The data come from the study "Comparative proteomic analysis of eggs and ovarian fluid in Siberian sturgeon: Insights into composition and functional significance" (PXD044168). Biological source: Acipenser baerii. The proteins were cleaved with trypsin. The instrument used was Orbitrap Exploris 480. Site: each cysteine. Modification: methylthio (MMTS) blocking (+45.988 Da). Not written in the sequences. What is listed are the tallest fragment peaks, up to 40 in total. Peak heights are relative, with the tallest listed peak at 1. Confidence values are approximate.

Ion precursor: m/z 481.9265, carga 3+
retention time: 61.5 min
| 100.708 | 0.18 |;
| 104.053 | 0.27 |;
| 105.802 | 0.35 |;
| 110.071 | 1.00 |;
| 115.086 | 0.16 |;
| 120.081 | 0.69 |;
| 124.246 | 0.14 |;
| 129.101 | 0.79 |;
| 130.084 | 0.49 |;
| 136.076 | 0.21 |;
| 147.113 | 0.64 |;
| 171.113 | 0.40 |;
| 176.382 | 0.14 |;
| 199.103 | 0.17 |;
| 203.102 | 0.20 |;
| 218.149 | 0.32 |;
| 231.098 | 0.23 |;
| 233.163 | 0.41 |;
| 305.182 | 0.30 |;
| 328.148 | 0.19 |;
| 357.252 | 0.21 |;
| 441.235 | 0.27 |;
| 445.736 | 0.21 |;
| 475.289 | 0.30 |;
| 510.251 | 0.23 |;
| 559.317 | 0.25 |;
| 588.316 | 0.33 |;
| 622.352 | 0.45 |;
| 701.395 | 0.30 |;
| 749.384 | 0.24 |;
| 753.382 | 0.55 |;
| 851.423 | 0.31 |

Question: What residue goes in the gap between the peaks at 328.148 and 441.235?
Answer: They sit 113.087 apart, and that matches leucine or isoleucine (L/I) (residue mass 113.084).

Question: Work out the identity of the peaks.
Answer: 147.113 = y(1) +K | 218.149 = y(2) +A | 305.182 = y(3) +S | 475.289 = y(5) +GI | 622.352 = y(6) +F | 753.382 = y(7) +M | 445.736 = y(8)^2 +H | 328.148 = b(3) +PTE | 441.235 = b(4) +L | 129.101 = y(1)-H2O | 130.084 = y(1)-NH3 | 171.113 = a(2) | 203.102 = int(TE-CO) | 231.098 = int(TE) | 104.053 = imm. M | 110.071 = imm. H | 120.081 = imm. F

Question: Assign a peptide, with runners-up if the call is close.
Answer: PTELLHMFGISAK
Conf.: 0.99
Also possible: none in contention

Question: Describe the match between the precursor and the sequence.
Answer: Against the calculated m/z of 481.9270, the error is -1.0 ppm.